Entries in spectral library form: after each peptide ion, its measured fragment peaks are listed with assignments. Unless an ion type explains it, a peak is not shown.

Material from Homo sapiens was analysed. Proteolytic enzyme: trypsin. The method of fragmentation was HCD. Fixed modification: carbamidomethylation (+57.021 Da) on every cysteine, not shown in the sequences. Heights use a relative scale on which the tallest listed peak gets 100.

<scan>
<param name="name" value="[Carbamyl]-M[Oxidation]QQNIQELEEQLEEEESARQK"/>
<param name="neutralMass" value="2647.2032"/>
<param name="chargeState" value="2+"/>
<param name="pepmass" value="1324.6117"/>
<data>
<pt mz="191.048" intensity="32" label="b1"/>
<pt mz="257.124" intensity="23" label="internal-QQ"/>
<pt mz="302.079" intensity="26" label="b2-NH3"/>
<pt mz="319.107" intensity="29" label="b2"/>
<pt mz="371.167" intensity="30" label="internal-QQN"/>
<pt mz="430.137" intensity="21" label="b3-NH3"/>
<pt mz="431.271" intensity="20" label="y3"/>
<pt mz="447.165" intensity="22" label="b3"/>
<pt mz="484.249" intensity="25" label="internal-QQNI"/>
<pt mz="544.181" intensity="41" label="b4-NH3"/>
<pt mz="561.208" intensity="41" label="b4"/>
<pt mz="589.339" intensity="30" label="y5"/>
<pt mz="610.293" intensity="19" label="b5-CH4SO"/>
<pt mz="657.265" intensity="42" label="b5-NH3"/>
<pt mz="674.292" intensity="87" label="b5"/>
<pt mz="718.382" intensity="22" label="y6"/>
<pt mz="847.423" intensity="36" label="y7"/>
<pt mz="914.362" intensity="17" label="b7-NH3"/>
<pt mz="931.393" intensity="20" label="b7"/>
<pt mz="976.467" intensity="64" label="y8"/>
<pt mz="1087.494" intensity="14" label="y9-H2O"/>
<pt mz="1105.509" intensity="52" label="y9"/>
<pt mz="1218.593" intensity="55" label="y10"/>
<pt mz="1221.077" intensity="20" label="y20-NH3^2+"/>
<pt mz="1292.610" intensity="24" label="prec-CH4SO^2+"/>
<pt mz="1316.095" intensity="25" label="prec-NH3^2+"/>
<pt mz="1329.619" intensity="15" label="y11-NH3"/>
<pt mz="1346.652" intensity="48" label="y11"/>
<pt mz="1475.692" intensity="92" label="y12"/>
<pt mz="1586.720" intensity="20" label="y13-H2O"/>
<pt mz="1604.736" intensity="91" label="y13"/>
<pt mz="1717.822" intensity="87" label="y14"/>
<pt mz="1828.848" intensity="29" label="y15-H2O"/>
<pt mz="1846.861" intensity="98" label="y15"/>
<pt mz="1957.891" intensity="39" label="y16-NH3"/>
<pt mz="1974.920" intensity="100" label="y16"/>
</data>
</scan>
Conf.: 99%